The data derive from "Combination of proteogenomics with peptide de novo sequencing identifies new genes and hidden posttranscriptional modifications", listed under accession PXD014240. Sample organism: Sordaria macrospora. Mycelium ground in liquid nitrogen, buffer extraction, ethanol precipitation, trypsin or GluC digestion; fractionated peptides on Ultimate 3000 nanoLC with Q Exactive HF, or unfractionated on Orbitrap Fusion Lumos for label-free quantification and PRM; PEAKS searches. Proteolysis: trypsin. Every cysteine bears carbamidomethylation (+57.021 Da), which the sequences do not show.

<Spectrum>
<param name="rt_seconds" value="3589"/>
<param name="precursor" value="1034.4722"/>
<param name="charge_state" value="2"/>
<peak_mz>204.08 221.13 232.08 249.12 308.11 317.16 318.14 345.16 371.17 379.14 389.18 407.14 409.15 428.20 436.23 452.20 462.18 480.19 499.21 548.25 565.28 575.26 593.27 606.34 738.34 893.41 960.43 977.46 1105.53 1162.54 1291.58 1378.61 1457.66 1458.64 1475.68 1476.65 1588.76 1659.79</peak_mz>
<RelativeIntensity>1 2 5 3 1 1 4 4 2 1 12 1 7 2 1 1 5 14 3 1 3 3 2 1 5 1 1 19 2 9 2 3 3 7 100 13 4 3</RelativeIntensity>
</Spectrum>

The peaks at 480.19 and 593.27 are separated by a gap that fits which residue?
A difference of 113.08 is observed; it matches leucine or isoleucine (L/I), residue mass 113.08.

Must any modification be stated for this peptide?
No, none.

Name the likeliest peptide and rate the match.
TFCAIPSEGQPCNGLFNR
Probability correct: 99%

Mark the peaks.
204.08 is internal CA-CO | 221.13 is a2+ | 232.08 is internal CA | 249.12 is b2+ | 308.11 is internal FC | 345.16 is internal CAI | 379.14 is internal FCA | 409.15 is b3+ | 436.23 is y3+ | 452.20 is a4+ | 462.18 is b4-H2O+ | 480.19 is b4+ | 499.21 is internal PSEGQ | 565.28 is a5+ | 575.26 is b5-H2O+ | 593.27 is b5+ | 606.34 is y5+ | 738.34 is y13++ | 960.43 is y8-NH3+ | 977.46 is y8+ | 1105.53 is y9+ | 1162.54 is y10+ | 1291.58 is y11+ | 1378.61 is y12+ | 1457.66 is y13-H2O+ | 1458.64 is y13-NH3+ | 1475.68 is y13+ | 1588.76 is y14+ | 1659.79 is y15+

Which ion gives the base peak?
The signal at m/z 1475.68 corresponds to y13+, namely the last 13 residues (PSEGQPCNGLFNR), charge 1+.

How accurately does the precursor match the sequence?
A theoretical m/z of 1034.4724 puts the error at -0.2 ppm.

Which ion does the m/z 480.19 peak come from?
mz=480.19; ion=b4+; description=the first 4 residues (TFCA), charge 1+

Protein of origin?
DUF676 domain-containing protein (SMACR_07853, A0A8S8ZFI6), residues 337 to 354.